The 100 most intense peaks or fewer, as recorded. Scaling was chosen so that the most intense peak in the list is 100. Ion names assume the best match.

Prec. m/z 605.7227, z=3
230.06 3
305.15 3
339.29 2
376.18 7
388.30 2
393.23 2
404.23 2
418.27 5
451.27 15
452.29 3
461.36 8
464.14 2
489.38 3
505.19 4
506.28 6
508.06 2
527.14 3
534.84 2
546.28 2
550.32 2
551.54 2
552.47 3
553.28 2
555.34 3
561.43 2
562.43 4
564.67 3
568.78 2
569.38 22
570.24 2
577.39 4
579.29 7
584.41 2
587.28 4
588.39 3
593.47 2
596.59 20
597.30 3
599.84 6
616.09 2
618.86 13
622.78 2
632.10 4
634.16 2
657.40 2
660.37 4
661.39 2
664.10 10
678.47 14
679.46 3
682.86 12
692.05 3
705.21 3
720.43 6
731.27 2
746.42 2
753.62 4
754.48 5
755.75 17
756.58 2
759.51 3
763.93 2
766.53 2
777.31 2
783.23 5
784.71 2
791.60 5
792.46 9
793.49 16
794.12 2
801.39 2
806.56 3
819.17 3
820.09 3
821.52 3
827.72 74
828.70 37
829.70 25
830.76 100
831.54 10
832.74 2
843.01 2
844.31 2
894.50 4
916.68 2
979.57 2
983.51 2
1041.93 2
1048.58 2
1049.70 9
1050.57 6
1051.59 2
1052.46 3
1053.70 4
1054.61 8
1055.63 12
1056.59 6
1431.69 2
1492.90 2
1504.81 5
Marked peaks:
mz,ion
451.27,y1
579.29,y2
678.47,y3
404.23,y4(2+)
894.50,y5
664.10,y6(2+)
720.43,y7(2+)
376.18,b1
489.38,b2
569.38,b5(2+)
618.86,b6(2+)
682.86,b7(2+)
660.37,y3-H2O
452.29,y1 M+1
679.46,y3 M+1
Candidate sequences:
1. [TMTpro]-ALK[TMTpro]SEVQK[TMTpro], very strong
Formula: C63[13C]21H146N14[15N]6O22 | Theoretical neutral mass: 1814.1447 Da | Precursor error: +0.9 ppm | Matched intensity: 19% | Backbone bonds with an ion: 7 of 7 | Protein: Kinectin (KTN1, Q86UP2) | Protein's organism: Homo sapiens

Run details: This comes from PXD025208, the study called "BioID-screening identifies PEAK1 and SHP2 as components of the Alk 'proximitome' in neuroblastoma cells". Organism(s): Homo sapiens. Conditions of this sample: strain: neuroblastoma cell line expressing inducible ALK-BirA*; material: cells; extract: streptavidin pull-down of biotinylated proteins. Enzymatic digestion was performed using trypsin. Measured on Orbitrap Fusion Lumos (CID). Expect fragment mass errors of up to 0.5 m/z.